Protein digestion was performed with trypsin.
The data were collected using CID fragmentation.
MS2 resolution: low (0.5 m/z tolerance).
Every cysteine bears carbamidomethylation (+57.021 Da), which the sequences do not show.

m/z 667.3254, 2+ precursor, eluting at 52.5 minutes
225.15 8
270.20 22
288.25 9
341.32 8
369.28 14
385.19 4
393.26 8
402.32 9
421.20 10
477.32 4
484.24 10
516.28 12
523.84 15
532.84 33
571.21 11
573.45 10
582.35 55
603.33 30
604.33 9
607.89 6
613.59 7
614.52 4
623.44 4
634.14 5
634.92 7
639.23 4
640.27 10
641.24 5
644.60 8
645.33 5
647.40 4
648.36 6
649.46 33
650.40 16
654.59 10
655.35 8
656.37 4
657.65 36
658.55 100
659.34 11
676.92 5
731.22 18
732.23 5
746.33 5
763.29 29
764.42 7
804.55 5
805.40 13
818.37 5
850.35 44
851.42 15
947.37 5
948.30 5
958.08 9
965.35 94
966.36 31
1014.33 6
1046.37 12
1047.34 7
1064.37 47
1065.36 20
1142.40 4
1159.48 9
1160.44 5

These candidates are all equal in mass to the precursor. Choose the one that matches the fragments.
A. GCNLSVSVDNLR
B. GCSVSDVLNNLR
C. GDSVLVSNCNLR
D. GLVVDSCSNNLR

Result: D, GLVVDSCSNNLR. Count the b and y ions that match: 5 for A, 7 for B, 8 for C and 19 for D.

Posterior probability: 90%
Marked peaks:
b3: 270.20
y2: 288.25
b4: 369.28
y3-NH3: 385.19
y3: 402.32
b5: 484.24
y4: 516.28
y9²⁺: 532.84
b6: 571.21
y10-H2O²⁺: 573.45
y10²⁺: 582.35
y5: 603.33
y5 isotope: 604.33
prec-H2O²⁺: 658.55
b7: 731.22
b7 isotope: 732.23
y6-NH3: 746.33
y6: 763.29
y6 isotope: 764.42
b8: 818.37
y7: 850.35
y7 isotope: 851.42
y8-H2O: 947.37
y8-NH3: 948.30
y8: 965.35
y8 isotope: 966.36
b10: 1046.37
y9: 1064.37
y9 isotope: 1065.36
b11-NH3: 1142.40
b11: 1159.48
b11 isotope: 1160.44